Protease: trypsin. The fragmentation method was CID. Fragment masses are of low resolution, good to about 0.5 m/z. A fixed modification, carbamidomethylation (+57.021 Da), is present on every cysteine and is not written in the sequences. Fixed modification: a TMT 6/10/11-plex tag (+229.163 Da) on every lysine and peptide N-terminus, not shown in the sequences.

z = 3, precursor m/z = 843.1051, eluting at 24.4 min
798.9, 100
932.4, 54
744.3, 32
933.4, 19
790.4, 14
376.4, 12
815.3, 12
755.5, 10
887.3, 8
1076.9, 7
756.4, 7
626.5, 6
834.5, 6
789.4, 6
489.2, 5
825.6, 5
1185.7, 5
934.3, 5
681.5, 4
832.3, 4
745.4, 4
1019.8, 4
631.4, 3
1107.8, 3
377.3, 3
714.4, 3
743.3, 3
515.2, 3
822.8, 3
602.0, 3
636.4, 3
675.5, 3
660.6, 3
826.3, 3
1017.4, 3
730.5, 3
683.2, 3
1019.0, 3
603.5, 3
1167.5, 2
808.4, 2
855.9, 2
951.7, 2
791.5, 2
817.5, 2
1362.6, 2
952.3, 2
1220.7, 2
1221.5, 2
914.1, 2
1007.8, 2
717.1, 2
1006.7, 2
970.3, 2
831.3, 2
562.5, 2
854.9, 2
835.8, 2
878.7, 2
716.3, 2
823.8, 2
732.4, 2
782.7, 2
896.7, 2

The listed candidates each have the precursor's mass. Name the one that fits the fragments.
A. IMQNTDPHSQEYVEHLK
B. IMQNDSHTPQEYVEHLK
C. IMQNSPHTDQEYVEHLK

A, sequence IMQNTDPHSQEYVEHLK. b and y ions with a match: 17 for A, 13 for B and 12 for C.

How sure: 0.99
What each peak is: {"798.9": "y11 2+", "932.4": "b6", "933.4": "b6 isotope", "790.4": "y11-NH3 2+", "376.4": "y1", "755.5": "y4", "626.5": "y3", "681.5": "y9 2+", "377.3": "y1 isotope", "855.9": "y12 2+", "951.7": "b14 2+", "817.5": "b5"}